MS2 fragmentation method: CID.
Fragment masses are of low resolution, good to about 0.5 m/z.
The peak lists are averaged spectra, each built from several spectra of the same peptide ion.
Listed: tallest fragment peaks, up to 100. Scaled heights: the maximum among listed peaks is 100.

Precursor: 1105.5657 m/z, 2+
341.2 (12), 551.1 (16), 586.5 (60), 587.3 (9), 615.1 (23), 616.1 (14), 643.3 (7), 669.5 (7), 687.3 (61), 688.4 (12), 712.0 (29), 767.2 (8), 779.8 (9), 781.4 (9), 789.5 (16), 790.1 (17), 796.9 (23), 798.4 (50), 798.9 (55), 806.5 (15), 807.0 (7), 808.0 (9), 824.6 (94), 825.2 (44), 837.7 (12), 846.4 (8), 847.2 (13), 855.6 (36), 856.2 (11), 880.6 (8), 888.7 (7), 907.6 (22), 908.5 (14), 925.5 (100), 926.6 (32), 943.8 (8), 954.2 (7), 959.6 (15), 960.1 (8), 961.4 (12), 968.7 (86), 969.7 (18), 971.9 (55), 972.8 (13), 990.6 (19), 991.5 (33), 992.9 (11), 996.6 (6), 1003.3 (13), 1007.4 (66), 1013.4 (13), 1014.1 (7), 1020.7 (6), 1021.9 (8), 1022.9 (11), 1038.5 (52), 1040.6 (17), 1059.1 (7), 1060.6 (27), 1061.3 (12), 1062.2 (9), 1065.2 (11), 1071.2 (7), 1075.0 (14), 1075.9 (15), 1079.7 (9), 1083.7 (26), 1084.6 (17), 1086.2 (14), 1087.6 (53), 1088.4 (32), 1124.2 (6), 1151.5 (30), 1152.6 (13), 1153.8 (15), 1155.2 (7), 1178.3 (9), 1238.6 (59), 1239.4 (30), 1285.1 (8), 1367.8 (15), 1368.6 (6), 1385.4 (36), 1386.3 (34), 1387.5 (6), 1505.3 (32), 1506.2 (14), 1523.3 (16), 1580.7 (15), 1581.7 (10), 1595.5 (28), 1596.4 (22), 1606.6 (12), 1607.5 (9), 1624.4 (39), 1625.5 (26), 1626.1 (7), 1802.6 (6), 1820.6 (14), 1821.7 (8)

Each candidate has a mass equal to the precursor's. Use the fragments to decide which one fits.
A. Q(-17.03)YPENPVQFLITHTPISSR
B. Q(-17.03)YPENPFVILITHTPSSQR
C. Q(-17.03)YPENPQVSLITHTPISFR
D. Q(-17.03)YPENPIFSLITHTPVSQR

Candidate D: Q(-17.03)YPENPIFSLITHTPVSQR.

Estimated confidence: very high
Identified fragments:
y8+	925.5
y17++	968.7
y6+	687.3
y11+	1238.6
y14++	798.9
y9+	1038.5
b7+	825.2
y12+	1385.4
y15++	855.6
y12+ isotope	1386.3
y8+ isotope	926.6
y11+ isotope	1239.4
y10+	1151.5
b6+	712.0
y14+	1595.5
b5+	615.1
y14+ isotope	1596.4
b16+	1820.6
y10+ isotope	1152.6
b14-H2O+	1606.6
y6+ isotope	688.4
b14-H2O+ isotope	1607.5
b16+ isotope	1821.7
b10-NH3+	1155.2
b9+	1059.1
b8-H2O+	954.2
b16-H2O+	1802.6